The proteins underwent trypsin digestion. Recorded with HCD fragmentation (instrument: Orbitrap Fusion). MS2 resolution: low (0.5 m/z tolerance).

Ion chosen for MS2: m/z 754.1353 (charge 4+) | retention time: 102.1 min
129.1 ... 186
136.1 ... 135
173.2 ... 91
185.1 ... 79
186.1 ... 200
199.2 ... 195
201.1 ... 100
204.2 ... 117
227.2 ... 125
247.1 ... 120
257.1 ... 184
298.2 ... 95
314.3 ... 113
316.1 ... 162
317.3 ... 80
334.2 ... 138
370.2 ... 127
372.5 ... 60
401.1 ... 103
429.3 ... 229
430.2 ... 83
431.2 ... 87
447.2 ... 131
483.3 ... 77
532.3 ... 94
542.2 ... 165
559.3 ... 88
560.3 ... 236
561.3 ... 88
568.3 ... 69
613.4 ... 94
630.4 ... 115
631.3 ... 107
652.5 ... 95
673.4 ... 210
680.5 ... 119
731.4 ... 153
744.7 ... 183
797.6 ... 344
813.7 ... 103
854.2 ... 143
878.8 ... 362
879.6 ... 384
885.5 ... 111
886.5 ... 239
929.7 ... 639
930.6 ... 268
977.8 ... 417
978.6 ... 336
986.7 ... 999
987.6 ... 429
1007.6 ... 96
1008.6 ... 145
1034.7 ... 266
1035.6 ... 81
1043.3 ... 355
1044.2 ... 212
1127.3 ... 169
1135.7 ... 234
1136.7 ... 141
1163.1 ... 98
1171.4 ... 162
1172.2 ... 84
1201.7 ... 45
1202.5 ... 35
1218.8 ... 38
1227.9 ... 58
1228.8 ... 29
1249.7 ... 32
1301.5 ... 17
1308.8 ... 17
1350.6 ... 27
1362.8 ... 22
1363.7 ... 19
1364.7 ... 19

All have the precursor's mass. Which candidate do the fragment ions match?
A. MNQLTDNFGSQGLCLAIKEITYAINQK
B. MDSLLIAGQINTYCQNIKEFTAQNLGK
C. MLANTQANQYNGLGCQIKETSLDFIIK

MDSLLIAGQINTYCQNIKEFTAQNLGK, candidate B.

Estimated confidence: very strong, 99%
Matched peaks: 204.2 y2 | 559.3 y5 | 630.4 y6 | 731.4 y7 | 1007.6 y9 | 568.3 y10^2+ | 1362.8 y12 | 797.6 y14^2+ | 986.7 y17^2+ | 1043.3 y18^2+ | 1171.4 y21^2+ | 1227.9 y22^2+ | 247.1 b2 | 334.2 b3 | 447.2 b4 | 560.3 b5 | 673.4 b6 | 744.7 b7 | 129.1 y1-18 | 613.4 y6-17 | 977.8 y17-18^2+ | 1218.8 y22-18^2+ | 429.3 b4-18 | 316.1 y6^2+ or b3-18 | 532.3 y14^3+ or a5 | 878.8 y8 or y15^2+ | 929.7 b9 or y16^2+ | 1135.7 y10 or y20^2+ | 136.1 imm. Y | 430.2 b4-18 M+1 | 561.3 b5 M+1 | 1363.7 y12 M+1